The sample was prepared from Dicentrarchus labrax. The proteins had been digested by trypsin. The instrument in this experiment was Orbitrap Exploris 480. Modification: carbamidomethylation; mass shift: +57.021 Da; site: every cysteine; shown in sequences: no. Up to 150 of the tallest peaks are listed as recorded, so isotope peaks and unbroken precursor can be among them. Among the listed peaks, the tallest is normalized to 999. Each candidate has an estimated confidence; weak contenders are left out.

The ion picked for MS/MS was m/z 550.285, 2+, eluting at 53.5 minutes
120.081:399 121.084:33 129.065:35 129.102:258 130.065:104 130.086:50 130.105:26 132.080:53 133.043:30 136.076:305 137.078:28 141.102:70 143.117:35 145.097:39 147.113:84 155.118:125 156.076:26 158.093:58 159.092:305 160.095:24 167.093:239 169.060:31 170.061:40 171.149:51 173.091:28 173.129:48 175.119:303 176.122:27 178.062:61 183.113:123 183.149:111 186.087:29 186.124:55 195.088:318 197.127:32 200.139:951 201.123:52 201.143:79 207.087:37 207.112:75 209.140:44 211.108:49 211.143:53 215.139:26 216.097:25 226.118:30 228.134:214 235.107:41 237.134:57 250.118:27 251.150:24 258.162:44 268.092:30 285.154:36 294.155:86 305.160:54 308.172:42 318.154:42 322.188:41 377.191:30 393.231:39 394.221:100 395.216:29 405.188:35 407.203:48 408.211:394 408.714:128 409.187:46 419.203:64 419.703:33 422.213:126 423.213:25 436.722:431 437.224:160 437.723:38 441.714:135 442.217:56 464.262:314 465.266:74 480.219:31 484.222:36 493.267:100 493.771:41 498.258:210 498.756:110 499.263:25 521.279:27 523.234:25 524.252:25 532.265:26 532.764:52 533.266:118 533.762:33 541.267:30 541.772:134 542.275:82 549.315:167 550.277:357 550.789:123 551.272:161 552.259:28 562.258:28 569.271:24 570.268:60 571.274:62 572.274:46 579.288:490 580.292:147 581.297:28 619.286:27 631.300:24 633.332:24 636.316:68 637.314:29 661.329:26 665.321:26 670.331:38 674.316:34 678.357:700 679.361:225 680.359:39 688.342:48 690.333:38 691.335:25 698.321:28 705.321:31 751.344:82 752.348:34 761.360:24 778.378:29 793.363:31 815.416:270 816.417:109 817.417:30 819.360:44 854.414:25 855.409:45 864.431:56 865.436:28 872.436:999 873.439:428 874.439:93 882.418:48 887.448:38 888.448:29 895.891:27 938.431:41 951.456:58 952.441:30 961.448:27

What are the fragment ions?
ion	m/z
y1	175.119
y2	322.188
y4	464.262
y5	579.288
y6	678.357
y7	815.416
y7++	408.211
y8	872.436
y8++	436.722
y9++	493.267
b2	228.134
b3	285.154
b4	422.213
b5	521.279
b6	636.316
b8	778.378
y1-NH3	158.093
y2-NH3	305.160
y5-NH3	562.258
y6-NH3	661.329
y8-NH3	855.409
b2-NH3	211.108
b4-NH3	405.188
b6-NH3	619.286
b8-NH3	761.360
a2	200.139
a4	394.221
p-NH3++	541.772
internal-GH-CO	167.093
internal-GH	195.088
internal-HV-CO	209.140
internal-HV	237.134
internal-GHV	294.155
internal-IGH	308.172
imm F	120.081
imm F isotope	121.084
y1 isotope	176.122
a2 isotope	201.143
y7++ isotope	408.714
b4 isotope	423.213
y8++ isotope	437.224
y8++ 2nd isotope	437.723
y4 isotope	465.266
y9++ isotope	493.771
p-NH3++ isotope	542.275
y5 isotope	580.292
y5 2nd isotope	581.297
b6 isotope	637.314
y6 isotope	679.361
y6 2nd isotope	680.359
y7 isotope	816.417
y7 2nd isotope	817.417
y8 isotope	873.439
y8 2nd isotope	874.439

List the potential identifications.
#1 NIGHVDAAFR: very strong, 99%

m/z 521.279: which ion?
m/z 521.279, ion b5, the first 5 residues (NIGHV), charge 1+.